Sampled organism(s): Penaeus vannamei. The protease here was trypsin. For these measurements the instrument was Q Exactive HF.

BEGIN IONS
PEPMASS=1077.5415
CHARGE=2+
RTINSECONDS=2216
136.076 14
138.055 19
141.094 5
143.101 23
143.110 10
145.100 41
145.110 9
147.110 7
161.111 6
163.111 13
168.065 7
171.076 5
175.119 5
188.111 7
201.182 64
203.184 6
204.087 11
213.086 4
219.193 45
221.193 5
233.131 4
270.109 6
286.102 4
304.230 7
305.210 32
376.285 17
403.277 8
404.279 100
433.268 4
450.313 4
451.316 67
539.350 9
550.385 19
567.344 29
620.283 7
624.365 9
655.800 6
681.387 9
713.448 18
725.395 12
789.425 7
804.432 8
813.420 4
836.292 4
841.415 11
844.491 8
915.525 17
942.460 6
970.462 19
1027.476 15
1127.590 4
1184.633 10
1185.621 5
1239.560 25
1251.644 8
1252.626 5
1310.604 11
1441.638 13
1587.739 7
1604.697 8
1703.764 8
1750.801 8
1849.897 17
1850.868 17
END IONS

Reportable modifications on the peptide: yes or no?
Yes - an iTRAQ 8-plex tag on the N-terminus, carbamidomethylation on C5 and an iTRAQ 8-plex tag on K14.

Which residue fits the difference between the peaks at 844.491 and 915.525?
The residue matching the gap of 71.034 is alanine (A), residue mass 71.037.

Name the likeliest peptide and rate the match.
[iTRAQ8plex]-VYGGC[Carbamidomethyl]EGPDAMYVK[iTRAQ8plex], 0.99

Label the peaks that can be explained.
imm Y at 136.076, int. PD at 213.086, int. GPD at 270.109, intact tag at 305.210, a1 at 376.285, b1 at 404.279, y1 at 451.316, a2 at 539.350, y2 at 550.385, b2 at 567.344, b3 at 624.365, b4 at 681.387, y3 at 713.448, a5 at 813.420, b5 at 841.415, y4 at 844.491, y5 at 915.525, a6 at 942.460, b6 at 970.462, b7 at 1027.476, y8 at 1184.633, b9 at 1239.560, b10 at 1310.604, b11 at 1441.638, y12 at 1587.739, b12 at 1604.697, b13 at 1703.764, y13 at 1750.801

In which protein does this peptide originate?
Elongin-C (C7M84_022329, A0A3R7NDT7), residues 11 to 24.